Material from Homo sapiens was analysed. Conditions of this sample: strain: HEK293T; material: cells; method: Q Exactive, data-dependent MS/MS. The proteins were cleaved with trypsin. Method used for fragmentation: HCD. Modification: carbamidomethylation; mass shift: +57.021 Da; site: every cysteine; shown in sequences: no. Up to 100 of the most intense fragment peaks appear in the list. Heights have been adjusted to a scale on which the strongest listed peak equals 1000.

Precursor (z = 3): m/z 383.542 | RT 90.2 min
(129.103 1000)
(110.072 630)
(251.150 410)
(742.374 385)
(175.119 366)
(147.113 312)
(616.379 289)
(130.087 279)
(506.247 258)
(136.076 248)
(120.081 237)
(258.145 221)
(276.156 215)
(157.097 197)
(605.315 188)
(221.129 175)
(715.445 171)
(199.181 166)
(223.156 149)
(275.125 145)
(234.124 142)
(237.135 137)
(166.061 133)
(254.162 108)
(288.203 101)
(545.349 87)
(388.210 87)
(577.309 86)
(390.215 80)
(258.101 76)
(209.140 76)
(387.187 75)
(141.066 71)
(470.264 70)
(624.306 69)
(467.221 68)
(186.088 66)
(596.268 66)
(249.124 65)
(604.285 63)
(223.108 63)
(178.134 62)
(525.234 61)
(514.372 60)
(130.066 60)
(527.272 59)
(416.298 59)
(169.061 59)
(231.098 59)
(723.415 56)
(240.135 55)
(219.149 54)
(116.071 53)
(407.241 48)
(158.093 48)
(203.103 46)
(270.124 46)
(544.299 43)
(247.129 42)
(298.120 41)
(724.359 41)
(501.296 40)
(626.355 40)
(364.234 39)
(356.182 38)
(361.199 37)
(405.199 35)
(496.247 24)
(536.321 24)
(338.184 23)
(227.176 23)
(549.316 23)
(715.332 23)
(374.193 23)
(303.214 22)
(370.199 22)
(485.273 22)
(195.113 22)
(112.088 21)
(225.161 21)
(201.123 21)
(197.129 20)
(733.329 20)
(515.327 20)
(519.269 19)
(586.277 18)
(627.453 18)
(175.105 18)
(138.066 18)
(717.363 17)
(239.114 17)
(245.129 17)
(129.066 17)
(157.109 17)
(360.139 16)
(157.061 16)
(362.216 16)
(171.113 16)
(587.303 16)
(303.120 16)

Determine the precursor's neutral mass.
1147.604 Da, calculated as (m/z − 1.00728) × 3.

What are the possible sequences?
1) [+43.0058]-LLHHVTEEK (99%)

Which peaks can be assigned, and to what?
y1 147.113, y2 276.156, y3 405.199, y3(2+) 203.103, y4 506.247, y5 605.315, y6 742.374, b1 157.097, b3 407.241, b4 544.299, y1-17 130.087, y2-18 258.145, y3-18 387.187, y5-18 587.303, y6-18 724.359, a1 129.103, int(VT) 201.123, int(HV-28) 209.140, int(LH-28) 223.156, int(TE) 231.098, int(HV) 237.135, int(HH-28) 247.129, int(LH) 251.150, int(HH) 275.125, int(HVT) 338.184, int(TEE) 360.139, int(HHV) 374.193, int(LHH) 388.210, imm H 110.072

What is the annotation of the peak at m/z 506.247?
The peak at m/z 506.247 is assigned to y4, which represents the last 4 residues (TEEK), charge 1+.